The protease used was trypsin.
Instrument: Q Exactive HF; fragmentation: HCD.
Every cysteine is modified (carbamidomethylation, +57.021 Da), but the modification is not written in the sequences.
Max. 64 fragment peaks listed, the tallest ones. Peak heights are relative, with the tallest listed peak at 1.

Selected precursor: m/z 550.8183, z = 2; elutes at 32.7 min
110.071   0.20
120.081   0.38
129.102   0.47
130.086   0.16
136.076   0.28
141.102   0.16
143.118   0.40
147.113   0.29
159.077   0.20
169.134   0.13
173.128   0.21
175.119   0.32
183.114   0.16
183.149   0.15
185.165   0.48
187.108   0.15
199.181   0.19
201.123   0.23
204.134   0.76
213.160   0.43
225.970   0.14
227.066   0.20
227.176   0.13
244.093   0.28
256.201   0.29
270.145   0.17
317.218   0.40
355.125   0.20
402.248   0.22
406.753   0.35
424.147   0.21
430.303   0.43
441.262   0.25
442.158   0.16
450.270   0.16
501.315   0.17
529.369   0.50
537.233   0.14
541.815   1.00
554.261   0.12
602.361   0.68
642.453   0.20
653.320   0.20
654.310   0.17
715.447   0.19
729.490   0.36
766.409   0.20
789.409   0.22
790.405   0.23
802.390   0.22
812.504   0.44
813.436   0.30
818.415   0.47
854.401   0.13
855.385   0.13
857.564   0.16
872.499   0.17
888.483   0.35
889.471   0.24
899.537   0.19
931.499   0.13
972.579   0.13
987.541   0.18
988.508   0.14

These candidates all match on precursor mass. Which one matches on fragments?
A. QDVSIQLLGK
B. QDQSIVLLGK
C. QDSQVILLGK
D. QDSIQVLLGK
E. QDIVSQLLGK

The answer is B, QDQSIVLLGK. Number of matched b and y ions: 6 for A, 9 for B, 7 for C, 7 for D and 6 for E.

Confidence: high, 99%
Annotation:
129.102 y1-18
130.086 y1-17
147.113 y1
187.108 y2-17
204.134 y2
227.066 b2-17
244.093 b2
317.218 y3
355.125 b3-17
430.303 y4
442.158 b4-17
529.369 y5
541.815 parent-18^2
554.261 b5-18
642.453 y6
653.320 b6-18
654.310 b6-17
729.490 y7
766.409 b7-18
972.579 y9